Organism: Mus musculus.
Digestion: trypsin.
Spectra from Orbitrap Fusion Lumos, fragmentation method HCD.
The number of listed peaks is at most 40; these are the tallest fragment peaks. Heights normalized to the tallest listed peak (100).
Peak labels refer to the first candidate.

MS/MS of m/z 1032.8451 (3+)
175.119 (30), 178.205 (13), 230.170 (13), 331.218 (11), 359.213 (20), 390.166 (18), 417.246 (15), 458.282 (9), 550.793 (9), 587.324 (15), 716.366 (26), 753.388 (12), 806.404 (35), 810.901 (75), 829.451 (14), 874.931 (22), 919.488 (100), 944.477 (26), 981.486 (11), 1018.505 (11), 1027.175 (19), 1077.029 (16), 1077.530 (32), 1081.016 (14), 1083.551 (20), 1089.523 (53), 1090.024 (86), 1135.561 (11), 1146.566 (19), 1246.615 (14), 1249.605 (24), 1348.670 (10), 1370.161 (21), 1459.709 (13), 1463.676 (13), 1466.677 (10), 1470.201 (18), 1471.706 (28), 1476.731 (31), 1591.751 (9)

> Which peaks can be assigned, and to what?
175.119: y1
417.246: y3
806.404: y6
919.488: y7
1135.561: y9
1249.605: y10
1348.670: y11
1476.731: y12
1591.751: y13
1077.029: y17 2+
359.213: b1
458.282: b2
587.324: b3
716.366: b4
829.451: b5
944.477: b6
550.793: b7 2+
753.388: b10 2+
810.901: b11 2+
874.931: b12 2+
981.486: b14 2+
1089.523: b16 2+
1459.709: y12-NH3
1083.551: b7-NH3
1246.615: b8-NH3
1081.016: b16-NH3 2+
331.218: a1
1027.175: parent-NH3 3+
390.166: int(PYE)
230.170: whole tag
1077.530: y17 2+ 13C
1090.024: b16 2+ 13C

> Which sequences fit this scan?
(+229.16)-EVEEIDRYLEDQVNTDLPYEIER
Estimated confidence: 99%

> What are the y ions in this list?
y1, y3, y6, y7, y9, y10, y11, y12, y13 and y17.

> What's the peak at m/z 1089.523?
m/z 1089.523 is b16 2+: the first 16 residues (EVEEIDRYLEDQVNTD), charge 2+.

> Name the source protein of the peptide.
Phosphoenolpyruvate carboxykinase, cytosolic [GTP] (Pck1, Q9Z2V4), residues 588 to 610.